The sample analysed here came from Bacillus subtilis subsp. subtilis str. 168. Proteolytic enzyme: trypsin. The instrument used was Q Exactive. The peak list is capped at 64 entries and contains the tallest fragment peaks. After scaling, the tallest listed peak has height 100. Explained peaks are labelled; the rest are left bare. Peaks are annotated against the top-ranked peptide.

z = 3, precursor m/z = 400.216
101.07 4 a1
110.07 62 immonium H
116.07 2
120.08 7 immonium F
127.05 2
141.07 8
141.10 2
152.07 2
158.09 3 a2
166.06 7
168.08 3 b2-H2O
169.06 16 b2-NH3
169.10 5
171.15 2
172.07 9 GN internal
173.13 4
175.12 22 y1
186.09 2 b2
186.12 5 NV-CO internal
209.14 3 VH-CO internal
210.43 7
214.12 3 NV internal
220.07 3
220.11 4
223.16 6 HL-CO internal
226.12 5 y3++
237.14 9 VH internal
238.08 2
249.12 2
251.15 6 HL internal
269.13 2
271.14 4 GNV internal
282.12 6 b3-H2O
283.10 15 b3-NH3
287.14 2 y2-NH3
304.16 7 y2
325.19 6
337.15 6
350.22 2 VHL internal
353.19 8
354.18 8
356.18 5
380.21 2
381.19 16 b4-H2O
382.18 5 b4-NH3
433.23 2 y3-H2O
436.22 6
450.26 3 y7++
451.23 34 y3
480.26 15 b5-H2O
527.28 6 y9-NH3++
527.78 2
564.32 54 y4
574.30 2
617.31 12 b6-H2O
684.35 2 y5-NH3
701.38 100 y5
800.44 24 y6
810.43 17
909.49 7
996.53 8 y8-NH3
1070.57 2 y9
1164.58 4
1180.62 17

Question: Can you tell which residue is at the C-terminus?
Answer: Arginine, written R.

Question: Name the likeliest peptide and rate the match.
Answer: QGNVVHLFER [confident, 99%]